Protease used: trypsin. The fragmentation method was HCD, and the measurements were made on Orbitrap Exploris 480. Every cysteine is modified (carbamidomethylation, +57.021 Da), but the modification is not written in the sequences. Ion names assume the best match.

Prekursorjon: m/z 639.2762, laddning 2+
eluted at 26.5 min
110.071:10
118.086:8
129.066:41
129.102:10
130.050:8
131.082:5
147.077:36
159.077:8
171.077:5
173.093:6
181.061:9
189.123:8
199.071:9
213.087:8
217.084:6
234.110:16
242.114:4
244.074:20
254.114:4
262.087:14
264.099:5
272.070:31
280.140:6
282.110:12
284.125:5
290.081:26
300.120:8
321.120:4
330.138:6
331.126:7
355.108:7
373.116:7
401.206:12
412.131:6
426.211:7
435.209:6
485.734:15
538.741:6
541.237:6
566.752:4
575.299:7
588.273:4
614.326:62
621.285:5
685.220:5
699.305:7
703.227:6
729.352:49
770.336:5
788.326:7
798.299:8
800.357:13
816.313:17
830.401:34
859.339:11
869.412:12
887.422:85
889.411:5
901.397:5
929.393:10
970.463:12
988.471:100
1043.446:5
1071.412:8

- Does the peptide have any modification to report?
  Modifications to report: none.

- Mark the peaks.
  118.086 is y1 +V, 189.123 is y2 +A, 401.206 is y4 +PD, 614.326 is y6 +GR, 729.352 is y7 +D, 830.401 is y8 +T, 887.422 is y9 +G, 988.471 is y10 +T, 290.081 is b2 +EC, 869.412 is y9-H2O, 435.209 is y9-H2O++, 970.463 is y10-H2O, 485.734 is y10-H2O++, 272.070 is b2-H2O, 373.116 is b3-H2O, 859.339 is b8-H2O, 1071.412 is b10-H2O, 262.087 is a2, 131.082 is int(TG-CO), 159.077 is int(TG), 199.071 is int(TD-H2O), 213.087 is int(PD), 217.084 is int(TD), 284.125 is int(PDA), 331.126 is int(GTDG), 426.211 is int(DGRP)

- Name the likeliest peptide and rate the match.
  ECTGTDGRPDAV
P(correct): 0.99

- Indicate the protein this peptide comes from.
  Dipeptidyl peptidase 3 (dpp3, Q6DI20), residues 591 to 602.

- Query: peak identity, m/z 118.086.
  The peak at m/z 118.086 belongs to y1, i.e. the last residue (V), charge 1+.